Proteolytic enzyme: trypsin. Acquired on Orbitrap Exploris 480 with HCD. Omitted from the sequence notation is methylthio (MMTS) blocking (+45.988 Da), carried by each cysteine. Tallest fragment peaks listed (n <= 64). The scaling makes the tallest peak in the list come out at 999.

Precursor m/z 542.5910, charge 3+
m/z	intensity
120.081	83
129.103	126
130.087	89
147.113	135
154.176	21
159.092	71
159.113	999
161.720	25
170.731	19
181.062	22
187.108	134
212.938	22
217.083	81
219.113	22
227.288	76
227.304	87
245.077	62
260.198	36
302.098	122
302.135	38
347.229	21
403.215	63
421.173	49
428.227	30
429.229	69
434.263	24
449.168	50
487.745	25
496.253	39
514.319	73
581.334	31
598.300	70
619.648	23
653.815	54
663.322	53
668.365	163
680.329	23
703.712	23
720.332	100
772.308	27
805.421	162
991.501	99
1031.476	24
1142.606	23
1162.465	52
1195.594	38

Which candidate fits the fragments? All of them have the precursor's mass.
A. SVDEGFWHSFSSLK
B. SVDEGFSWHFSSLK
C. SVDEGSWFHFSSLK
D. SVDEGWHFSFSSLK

A: SVDEGFWHSFSSLK.

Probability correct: 0.99
Ion assignments:
120.081 → F immonium
129.103 → y_1-H2O
130.087 → y_1-NH3
147.113 → y_1
159.092 → W immonium
159.113 → a_2
187.108 → b_2
217.083 → internal DE-CO
245.077 → internal DE
260.198 → y_2
302.098 → internal DEG
302.135 → b_3
347.229 → y_3
403.215 → y_7²⁺
434.263 → y_4
449.168 → internal DEGF
487.745 → y_8-NH3²⁺
496.253 → y_8²⁺
581.334 → y_5
598.300 → y_10²⁺
653.815 → y_11-H2O²⁺
668.365 → y_6
720.332 → y_12²⁺
805.421 → y_7
991.501 → y_8
1195.594 → y_10